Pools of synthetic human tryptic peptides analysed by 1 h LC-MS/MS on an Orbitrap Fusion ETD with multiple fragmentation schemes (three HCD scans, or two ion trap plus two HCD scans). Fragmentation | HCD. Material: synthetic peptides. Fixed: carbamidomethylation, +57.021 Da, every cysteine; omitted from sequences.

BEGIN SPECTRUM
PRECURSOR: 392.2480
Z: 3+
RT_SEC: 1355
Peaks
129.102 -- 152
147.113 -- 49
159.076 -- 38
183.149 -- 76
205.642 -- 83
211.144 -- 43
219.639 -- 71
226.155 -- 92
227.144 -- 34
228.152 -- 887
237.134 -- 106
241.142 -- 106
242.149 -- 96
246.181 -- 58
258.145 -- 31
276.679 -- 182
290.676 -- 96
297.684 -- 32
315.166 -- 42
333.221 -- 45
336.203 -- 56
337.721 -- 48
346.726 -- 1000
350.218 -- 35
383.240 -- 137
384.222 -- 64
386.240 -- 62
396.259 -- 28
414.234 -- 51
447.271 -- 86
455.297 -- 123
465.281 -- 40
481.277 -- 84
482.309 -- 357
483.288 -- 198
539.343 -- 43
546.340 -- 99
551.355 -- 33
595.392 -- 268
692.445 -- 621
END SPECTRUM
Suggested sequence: PKSAVPLVHVK
Chance of being right: 0.99
Runners-up: none found
Monoisotopic mass: 1173.7234 Da | Precursor neutral mass: 1173.722 Da | Order taken from the database: S3-A4
Peak identities: 147.113 (y1); 246.181 (y2); 383.240 (y3); 482.309 (y4); 595.392 (y5); 692.445 (y6); 346.726 (y6²⁺); 396.259 (y7²⁺); 539.343 (y10²⁺); 226.155 (b2); 384.222 (b4); 483.288 (b5); 242.149 (b5²⁺); 290.676 (b6²⁺); 465.281 (b9²⁺); 129.102 (y1-H2O); 455.297 (a5); 159.076 (int(SA)); 183.149 (int(PL-CO)); 211.144 (int(PL)); 237.134 (int(VH)); 258.145 (int(SAV)); 336.203 (int(VHV)); 350.218 (int(LVH)); 386.240 (int(KSAV)); 447.271 (int(PLVH)); 546.340 (int(PLVHV))